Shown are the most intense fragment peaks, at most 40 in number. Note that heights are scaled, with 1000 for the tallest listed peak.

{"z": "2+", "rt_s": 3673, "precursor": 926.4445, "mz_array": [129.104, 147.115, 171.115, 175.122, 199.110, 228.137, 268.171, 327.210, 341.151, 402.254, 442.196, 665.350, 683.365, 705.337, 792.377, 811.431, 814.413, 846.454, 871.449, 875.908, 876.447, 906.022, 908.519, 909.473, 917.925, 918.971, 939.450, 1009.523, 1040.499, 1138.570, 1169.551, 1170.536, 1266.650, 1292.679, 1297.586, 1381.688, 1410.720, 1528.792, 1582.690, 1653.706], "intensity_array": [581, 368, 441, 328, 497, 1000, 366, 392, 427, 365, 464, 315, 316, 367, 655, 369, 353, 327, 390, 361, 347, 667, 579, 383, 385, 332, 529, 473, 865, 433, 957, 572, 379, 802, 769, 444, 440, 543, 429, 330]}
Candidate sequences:
- TPAGDLQETFSGMDQVR, 0.99
Chemical formula: C77H122N22O29S
Calculated monoisotopic mass: 1850.8469 Da
Share of listed intensity explained: 41%
Bonds covered: 12 of 16
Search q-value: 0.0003
Protein: Presequence protease, mitochondrial (PITRM1, Q5JRX3)
Position in protein: 731-747
Neutral mass: 1850.874 Da
Specificity: one end was not made by the enzyme
Peaks accounted for: 171.115 = a2 | 175.122 = y1 | 199.110 = b2 | 341.151 = int PAGD | 402.254 = y3 | 442.196 = b5 | 705.337 = y6 | 792.377 = y7 | 875.908 = y16(2+) | 917.925 = parent-17(2+) | 939.450 = y8 | 1040.499 = y9 | 1169.551 = y10 | 1297.586 = y11 | 1582.690 = y14

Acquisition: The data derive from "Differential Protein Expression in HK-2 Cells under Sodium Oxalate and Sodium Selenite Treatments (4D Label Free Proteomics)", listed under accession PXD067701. Organism(s): Homo sapiens. Conditions of this sample: strain: HK-2; material: cells; treatment: sodium oxalate. Digestion enzyme: trypsin. The fragmentation method was HCD, and the measurements were made on Q Exactive.